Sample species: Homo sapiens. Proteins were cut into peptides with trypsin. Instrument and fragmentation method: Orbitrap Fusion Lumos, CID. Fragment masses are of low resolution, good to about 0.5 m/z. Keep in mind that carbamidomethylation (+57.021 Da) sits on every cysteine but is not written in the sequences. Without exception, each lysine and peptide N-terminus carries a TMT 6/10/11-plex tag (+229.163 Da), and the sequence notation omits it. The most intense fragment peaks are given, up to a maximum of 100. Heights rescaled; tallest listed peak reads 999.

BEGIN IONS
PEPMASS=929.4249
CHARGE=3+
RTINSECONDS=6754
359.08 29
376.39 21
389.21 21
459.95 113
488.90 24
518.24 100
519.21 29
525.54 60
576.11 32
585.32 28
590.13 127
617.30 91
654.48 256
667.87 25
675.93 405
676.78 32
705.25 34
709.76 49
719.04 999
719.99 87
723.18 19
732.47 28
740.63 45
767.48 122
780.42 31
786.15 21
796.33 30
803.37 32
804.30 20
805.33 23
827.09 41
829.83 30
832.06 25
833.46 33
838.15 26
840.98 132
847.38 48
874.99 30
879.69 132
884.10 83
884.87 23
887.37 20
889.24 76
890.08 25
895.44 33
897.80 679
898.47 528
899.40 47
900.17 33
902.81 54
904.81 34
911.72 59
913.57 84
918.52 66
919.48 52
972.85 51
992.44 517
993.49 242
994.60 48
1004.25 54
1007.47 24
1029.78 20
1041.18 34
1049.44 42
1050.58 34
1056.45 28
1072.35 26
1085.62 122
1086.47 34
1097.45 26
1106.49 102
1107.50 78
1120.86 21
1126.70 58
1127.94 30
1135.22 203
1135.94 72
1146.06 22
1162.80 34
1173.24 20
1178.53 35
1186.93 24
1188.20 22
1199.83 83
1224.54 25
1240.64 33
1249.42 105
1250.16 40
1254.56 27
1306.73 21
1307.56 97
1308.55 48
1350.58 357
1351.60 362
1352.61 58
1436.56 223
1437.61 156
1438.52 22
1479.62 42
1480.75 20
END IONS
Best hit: AHFFADMEEEPFNPDYVEVDR (confident, 99%)
Modified residues: only the fixed ones
Elemental formula: C123[13C]4H177N28[15N]O40S
Theoretical neutral mass: 2785.2533 Da
Precursor error: -0.1 ppm
Intensity explained: 68%
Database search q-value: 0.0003
Precursor neutral mass: 2785.253 Da
Marked peaks:
b10++: 719.04
b13++: 897.80
y8: 992.44
y11++: 675.93
y11 isotope: 1351.60
y11: 1350.58
b9++: 654.48
y8 isotope: 993.49
b10: 1436.56
b17++: 1135.22
b10 isotope: 1437.61
b12++: 840.98
b8++: 590.13
b11++: 767.48
b16++: 1085.62
b6++: 459.95
b19++: 1249.42
y9: 1106.49
y4: 518.24
b9: 1307.56
y5: 617.30
b18++: 1199.83
y9 isotope: 1107.50
b6: 918.52
b9 isotope: 1308.55
b7: 1049.44
y12: 1479.62
b8: 1178.53
b7 isotope: 1050.58
y7: 895.44
b5: 803.37
y6: 780.42
y4 isotope: 519.21
b3: 585.32
b4: 732.47
y3: 389.21
b20++: 1306.73
b5 isotope: 804.30
y12 isotope: 1480.75